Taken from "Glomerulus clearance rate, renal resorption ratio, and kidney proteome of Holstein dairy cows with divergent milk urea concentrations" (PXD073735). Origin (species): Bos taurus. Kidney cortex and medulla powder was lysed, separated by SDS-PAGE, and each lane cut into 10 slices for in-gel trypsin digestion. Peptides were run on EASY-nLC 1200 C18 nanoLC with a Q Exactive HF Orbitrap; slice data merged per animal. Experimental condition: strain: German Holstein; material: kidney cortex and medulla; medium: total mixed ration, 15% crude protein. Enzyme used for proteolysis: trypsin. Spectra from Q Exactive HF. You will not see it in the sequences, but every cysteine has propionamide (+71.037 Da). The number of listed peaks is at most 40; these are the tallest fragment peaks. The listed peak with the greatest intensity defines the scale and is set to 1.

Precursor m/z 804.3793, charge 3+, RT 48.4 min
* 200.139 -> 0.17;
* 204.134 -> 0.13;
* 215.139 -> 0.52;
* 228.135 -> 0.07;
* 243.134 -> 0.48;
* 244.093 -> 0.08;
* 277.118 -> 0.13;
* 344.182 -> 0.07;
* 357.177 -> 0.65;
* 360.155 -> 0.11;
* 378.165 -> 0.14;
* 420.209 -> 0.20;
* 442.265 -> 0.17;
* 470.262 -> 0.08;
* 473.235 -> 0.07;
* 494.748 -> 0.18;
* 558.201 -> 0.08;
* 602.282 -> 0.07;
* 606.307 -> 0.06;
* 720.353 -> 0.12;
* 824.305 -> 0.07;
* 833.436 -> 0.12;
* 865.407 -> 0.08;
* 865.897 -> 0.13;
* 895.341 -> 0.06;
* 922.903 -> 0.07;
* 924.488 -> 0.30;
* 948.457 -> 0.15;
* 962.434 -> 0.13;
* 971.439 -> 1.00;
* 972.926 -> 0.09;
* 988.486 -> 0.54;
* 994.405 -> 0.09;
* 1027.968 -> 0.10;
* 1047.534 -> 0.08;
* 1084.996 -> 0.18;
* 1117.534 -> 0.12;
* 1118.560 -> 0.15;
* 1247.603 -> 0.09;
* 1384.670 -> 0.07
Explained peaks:
204.134 → y2 +GK
420.209 → y4 +SE
606.307 → y6 +SV
720.353 → y7 +N
833.436 → y8 +I
948.457 → y9 +D
1047.534 → y10 +V
1118.560 → y11 +A
1247.603 → y12 +E
1384.670 → y13 +H
865.407 → y16(2+) +TED
922.903 → y17(2+) +D
971.439 → y18(2+) +P
1027.968 → y19(2+) +L
1084.996 → y20(2+) +N
243.134 → b2 +LE
357.177 → b3 +N
470.262 → b4 +L
962.434 → y18-H2O(2+)
215.139 → a2
442.265 → a4
200.139 → int. NL-CO
228.135 → int. NL
244.093 → int. EN
558.201 → int. PDTED
Leading candidate: LENLPDTEDHEAVDINSVSEGK
Estimated confidence: confident
Modified residues: none; Monoisotopic mass: 2410.1136 Da; Precursor error: +1.0 ppm; Intensity explained: 70%; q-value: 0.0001; Protein's organism: Bos taurus; Observed mass: 2410.116 Da; Order not shown by the fragments: L1-E2, T7-D9, S17-V18, S19-E20, G21-K22